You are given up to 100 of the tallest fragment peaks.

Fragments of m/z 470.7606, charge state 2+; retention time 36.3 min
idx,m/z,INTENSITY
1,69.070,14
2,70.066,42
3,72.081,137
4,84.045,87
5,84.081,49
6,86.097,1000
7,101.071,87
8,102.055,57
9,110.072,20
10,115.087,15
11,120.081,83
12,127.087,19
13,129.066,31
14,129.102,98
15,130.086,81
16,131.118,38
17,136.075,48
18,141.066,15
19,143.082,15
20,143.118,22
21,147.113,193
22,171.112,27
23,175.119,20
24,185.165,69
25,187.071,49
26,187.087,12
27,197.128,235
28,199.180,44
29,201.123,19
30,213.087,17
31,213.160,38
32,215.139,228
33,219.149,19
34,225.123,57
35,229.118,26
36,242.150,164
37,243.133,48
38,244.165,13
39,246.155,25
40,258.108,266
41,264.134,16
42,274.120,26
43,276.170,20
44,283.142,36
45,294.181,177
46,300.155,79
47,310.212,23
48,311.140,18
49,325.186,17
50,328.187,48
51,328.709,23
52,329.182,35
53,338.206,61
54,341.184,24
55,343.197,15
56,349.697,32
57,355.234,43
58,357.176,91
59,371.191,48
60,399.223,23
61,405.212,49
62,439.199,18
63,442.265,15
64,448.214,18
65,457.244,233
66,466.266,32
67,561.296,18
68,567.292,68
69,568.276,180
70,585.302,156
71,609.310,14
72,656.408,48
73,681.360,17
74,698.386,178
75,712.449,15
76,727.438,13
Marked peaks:
mz,ion
84.045,Imm-E-H2O
84.081,Imm-K-NH3
86.097,Imm-L/I
101.071,Imm-Q
102.055,a1
120.081,Imm-F
129.102,y1-H2O
130.086,y1-NH3
136.075,Imm-Y
147.113,y1
215.139,a2
225.123,b2-H2O
242.150,internal LQ
243.133,b2
276.170,y2-H2O
283.142,internal YF-CO
294.181,y2
311.140,internal YF
338.206,b3-H2O
341.184,y5-NH3(2+)
349.697,y5(2+)
355.234,internal LLQ
405.212,internal LQY
439.199,internal QYF
457.244,y3
466.266,b4-H2O
567.292,y4-H2O
568.276,y4-NH3
585.302,y4
681.360,y5-NH3
698.386,y5
ID: ELLQYFK
ID confidence: 0.99
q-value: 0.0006 | Source protein: GB1/RHD3-type G domain-containing protein (NEZAVI_LOCUS4871, A0A9P0H4D0) | Position in protein: 329-335 | Organism: Nezara viridula | Precursor neutral mass: 939.507 Da | Order not fixed by the main ion series: E1-L2

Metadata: Sample: Nezara viridula. Conditions of this sample: material: salivary glands; sex and stage: mature female; extract: soluble protein extract, trypsin digest. enzyme=trypsin. Run on Q Exactive Plus.